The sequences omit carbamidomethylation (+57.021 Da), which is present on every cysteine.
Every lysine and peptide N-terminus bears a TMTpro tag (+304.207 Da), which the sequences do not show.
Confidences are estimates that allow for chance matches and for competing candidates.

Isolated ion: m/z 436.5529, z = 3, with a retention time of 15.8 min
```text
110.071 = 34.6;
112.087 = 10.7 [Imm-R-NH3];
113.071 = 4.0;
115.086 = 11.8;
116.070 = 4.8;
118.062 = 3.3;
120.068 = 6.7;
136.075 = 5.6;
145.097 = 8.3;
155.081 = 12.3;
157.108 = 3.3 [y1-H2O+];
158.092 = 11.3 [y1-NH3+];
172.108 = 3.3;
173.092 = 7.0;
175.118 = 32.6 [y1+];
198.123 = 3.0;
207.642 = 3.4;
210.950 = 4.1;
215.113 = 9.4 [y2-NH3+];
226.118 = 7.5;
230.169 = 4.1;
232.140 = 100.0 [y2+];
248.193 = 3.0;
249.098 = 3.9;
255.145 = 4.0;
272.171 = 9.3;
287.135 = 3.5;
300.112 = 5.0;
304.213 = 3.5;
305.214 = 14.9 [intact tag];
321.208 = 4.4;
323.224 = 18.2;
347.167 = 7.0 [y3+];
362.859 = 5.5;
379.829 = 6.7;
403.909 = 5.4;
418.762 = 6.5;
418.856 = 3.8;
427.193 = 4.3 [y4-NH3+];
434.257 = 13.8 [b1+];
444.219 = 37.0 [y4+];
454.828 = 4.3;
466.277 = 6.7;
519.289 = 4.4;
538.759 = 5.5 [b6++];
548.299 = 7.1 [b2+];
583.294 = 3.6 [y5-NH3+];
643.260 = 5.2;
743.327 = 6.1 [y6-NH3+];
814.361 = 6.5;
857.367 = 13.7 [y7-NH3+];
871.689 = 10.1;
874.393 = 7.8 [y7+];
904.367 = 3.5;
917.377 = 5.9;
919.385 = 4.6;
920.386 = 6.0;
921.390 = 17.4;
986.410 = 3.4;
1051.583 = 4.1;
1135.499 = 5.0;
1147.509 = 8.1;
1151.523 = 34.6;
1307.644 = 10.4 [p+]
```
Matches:
1. ENCRPDGR 99%
Theoretical neutral mass: 1306.6373 Da; Mass error: -0.3 ppm; Share of listed intensity explained: 47%; Bonds covered: 6 of 7; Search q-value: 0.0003; From protein: Exosome complex component RRP43 (Exosc8, Q9D753); Protein positions: 20-27; Species: Mus musculus

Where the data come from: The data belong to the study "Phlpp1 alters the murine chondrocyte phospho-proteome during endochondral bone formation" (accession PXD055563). This sample is of Mus musculus origin. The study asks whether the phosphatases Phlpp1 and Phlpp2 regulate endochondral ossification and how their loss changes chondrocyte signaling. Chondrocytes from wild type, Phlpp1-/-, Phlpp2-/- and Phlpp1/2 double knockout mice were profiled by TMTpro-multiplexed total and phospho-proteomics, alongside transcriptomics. Experimental condition: material: chondrocytes; extract: total protein (unenriched); fraction: 10. Proteolysis: trypsin. Instrument = Orbitrap Fusion Lumos.